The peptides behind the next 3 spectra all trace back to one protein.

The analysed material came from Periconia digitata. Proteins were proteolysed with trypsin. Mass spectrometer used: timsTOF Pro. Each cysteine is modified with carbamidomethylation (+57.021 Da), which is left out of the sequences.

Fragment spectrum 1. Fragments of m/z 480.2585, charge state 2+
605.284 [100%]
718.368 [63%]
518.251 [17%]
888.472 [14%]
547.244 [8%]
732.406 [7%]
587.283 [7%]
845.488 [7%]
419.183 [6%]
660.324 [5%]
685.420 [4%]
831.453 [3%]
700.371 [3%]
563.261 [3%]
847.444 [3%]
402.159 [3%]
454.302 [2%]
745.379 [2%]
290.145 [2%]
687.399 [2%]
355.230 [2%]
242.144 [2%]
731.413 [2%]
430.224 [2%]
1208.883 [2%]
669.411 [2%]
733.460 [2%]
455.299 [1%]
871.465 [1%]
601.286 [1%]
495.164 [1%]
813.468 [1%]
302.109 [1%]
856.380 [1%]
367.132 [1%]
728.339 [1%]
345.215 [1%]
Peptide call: AGLLSVEDR, very strong, 99%
Assigned peaks: 242.144 b3; 290.145 y2; 355.230 b4; 402.159 y3-NH3; 419.183 y3; 518.251 y4; 587.283 y5-H2O; 605.284 y5; 700.371 y6-H2O; 718.368 y6; 831.453 y7; 888.472 y8

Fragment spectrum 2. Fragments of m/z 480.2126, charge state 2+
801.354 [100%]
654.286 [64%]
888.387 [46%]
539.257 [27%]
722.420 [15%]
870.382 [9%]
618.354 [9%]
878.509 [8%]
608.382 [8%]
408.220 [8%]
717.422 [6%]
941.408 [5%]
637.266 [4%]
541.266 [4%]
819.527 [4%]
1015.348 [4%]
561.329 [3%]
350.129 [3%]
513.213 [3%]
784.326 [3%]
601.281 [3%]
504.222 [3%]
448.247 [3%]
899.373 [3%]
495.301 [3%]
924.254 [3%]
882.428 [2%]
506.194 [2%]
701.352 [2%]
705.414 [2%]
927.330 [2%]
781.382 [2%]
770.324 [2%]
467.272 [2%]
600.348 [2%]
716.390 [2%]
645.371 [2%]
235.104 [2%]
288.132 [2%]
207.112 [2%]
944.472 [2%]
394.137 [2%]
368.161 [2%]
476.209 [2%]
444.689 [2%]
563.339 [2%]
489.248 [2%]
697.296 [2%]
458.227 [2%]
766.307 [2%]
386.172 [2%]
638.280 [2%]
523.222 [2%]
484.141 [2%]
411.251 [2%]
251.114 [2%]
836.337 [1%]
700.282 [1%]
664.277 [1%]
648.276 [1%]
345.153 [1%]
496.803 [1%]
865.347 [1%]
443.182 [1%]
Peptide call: ASFDMFNK, very strong, 99%
Assigned peaks: 207.112 internal SF-CO; 235.104 internal SF; 288.132 b3-H2O; 350.129 internal SFD; 394.137 internal FDM; 408.220 y3; 539.257 y4; 637.266 y5-NH3; 654.286 y5; 784.326 y6-NH3; 801.354 y6; 870.382 y7-H2O; 888.387 y7

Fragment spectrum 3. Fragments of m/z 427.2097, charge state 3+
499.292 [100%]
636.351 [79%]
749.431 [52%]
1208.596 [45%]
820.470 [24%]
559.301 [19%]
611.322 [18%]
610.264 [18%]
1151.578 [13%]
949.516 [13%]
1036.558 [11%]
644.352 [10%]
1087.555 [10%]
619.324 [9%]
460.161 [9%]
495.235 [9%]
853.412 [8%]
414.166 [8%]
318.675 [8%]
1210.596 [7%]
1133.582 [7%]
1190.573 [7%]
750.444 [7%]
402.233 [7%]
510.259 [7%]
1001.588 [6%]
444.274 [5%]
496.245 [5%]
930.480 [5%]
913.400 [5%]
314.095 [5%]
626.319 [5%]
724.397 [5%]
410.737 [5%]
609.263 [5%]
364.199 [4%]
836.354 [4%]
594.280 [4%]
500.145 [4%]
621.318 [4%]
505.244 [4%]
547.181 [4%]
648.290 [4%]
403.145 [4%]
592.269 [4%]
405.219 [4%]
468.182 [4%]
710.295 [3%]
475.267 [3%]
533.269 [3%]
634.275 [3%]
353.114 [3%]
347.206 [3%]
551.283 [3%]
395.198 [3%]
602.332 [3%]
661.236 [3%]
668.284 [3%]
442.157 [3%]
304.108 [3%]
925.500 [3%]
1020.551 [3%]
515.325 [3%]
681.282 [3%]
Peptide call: AGDSEAIHPNLR, very strong, 99%
Assigned peaks: 318.675 y5²⁺; 402.233 y7-NH3²⁺; 403.145 internal DSEA; 410.737 y7²⁺; 442.157 b5-H2O; 460.161 b5; 475.267 y8²⁺; 499.292 y4; 510.259 y9-NH3²⁺; 619.324 y5-NH3; 636.351 y5; 749.431 y6; 820.470 y7; 949.516 y8; 1036.558 y9; 1133.582 y10-H2O; 1151.578 y10; 1190.573 y11-H2O; 1208.596 y11

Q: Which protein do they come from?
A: Aminopeptidase (PDIGIT_LOCUS14916, A0A9W4USV9).

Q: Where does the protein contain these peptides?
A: AGLLSVEDR (677-685), ASFDMFNK (796-803), AGDSEAIHPNLR (806-817).

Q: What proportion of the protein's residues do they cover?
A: Out of 988 residues, 29; that is 3%.